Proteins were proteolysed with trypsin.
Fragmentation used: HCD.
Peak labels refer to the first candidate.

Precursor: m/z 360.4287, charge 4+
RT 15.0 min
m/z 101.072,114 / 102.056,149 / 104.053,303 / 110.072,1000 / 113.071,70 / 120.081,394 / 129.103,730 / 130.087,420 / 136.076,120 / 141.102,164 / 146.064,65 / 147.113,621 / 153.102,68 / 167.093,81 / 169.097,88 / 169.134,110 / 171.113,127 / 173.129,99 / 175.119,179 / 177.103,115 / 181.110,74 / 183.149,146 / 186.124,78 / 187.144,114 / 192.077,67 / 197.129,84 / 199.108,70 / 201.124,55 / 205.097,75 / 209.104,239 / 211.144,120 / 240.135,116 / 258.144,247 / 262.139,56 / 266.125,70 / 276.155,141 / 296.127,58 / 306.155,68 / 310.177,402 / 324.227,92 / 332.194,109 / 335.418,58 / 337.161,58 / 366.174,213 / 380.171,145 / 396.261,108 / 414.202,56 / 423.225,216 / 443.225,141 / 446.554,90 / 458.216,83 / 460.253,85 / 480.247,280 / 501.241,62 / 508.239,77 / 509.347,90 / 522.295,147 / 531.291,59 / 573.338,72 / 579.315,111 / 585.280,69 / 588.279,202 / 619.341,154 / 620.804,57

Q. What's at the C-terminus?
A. Residue: lysine (K).

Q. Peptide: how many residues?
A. Residues: 13.

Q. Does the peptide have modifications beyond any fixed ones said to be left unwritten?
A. No, none.

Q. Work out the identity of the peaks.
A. y1 +K = 147.113; y2 +E = 276.155; y3 +F = 423.225; y4 +G = 480.247; y5 +V = 579.315; y10^2 = 585.280; y11^2 +A = 620.804; y11^3 = 414.202; y12^3 +P = 446.554; b2 +TP = 199.108; y1-H2O = 129.103; y1-NH3 = 130.087; y2-H2O = 258.144; y9-NH3^2 = 508.239; a2 = 171.113; PA-CO internal = 141.102; PA internal = 169.097; GF-CO internal = 177.103; AH-CO internal = 181.110; GF internal = 205.097; AH internal = 209.104; HQ internal = 266.125; PAH internal = 306.155; AHQ internal = 337.161; Q immonium = 101.072; E immonium = 102.056; M immonium = 104.053; H immonium = 110.072; F immonium = 120.081

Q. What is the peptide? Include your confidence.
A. TPAHQMGHVGFEK (confident, 99%)

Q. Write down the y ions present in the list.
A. y1, y2, y3, y4, y5, y10, y11 and y12.

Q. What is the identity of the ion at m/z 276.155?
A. That peak, m/z 276.155, is y2: the last 2 residues (EK), charge 1+.